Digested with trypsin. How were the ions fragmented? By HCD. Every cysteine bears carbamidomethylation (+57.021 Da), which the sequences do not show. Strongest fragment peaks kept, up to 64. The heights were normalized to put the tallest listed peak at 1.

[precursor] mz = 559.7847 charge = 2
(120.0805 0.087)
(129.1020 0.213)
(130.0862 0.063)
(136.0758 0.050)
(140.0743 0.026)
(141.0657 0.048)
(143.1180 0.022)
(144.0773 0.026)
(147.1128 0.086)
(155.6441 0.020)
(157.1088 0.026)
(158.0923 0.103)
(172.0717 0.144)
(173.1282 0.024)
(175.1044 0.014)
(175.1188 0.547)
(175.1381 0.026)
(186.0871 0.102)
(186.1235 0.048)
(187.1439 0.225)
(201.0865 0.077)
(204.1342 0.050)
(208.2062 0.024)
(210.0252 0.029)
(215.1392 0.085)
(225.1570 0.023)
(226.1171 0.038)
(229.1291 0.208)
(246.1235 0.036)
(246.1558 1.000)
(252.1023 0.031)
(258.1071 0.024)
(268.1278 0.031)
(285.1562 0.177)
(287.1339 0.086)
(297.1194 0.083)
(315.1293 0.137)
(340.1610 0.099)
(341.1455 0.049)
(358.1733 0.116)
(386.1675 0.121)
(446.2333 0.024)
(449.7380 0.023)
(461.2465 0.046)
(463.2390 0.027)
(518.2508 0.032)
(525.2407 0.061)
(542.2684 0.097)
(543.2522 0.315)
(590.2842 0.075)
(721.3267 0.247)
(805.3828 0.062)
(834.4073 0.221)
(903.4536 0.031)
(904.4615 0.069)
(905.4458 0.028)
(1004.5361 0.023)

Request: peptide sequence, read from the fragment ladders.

From precursor m/z 559.7847 and charge 2+, the neutral mass comes to 1117.555 Da.

Reading from the C-terminal end, the y series starts at water plus a proton (19.018):
y1 175.1188: +156.1010 = R
y2 246.1558: +71.0370 = A
y4 461.2465: +215.0907 = possibly N + T, or Q + S
y5 590.2842: +129.0377 = E
y6 721.3267: +131.0425 = M
y7 834.4073: +113.0806 = L/I
The whole peptide (MH+) lies 284.15 above the last y ion, matching possibly Q + R

The b series goes from the N-terminus, and its starting value is a proton (1.007):
b2 172.0717: +171.0644 = possibly G + N
b3 285.1562: +113.0845 = L/I

From these steps alone: <gap 171.0644>LLME<gap 215.0907>AR. Each L may be isoleucine.

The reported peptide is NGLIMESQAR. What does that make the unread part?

171.0644 Da is NG, whose residues add up to 171.064.
215.0907 Da is SQ, whose residues add up to 215.091.
Calculated mass 1117.555 Da; observed 1117.555 Da.

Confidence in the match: 99%
What each peak is: y1 175.1188, y2 246.1558, y4 461.2465, y5 590.2842, y6 721.3267, y7 834.4073, b2 172.0717, b3 285.1562, y1-H2O 157.1088, y1-NH3 158.0923, y2-NH3 229.1291, y5-NH3²⁺ 287.1339, b3-NH3 268.1278, a2 144.0773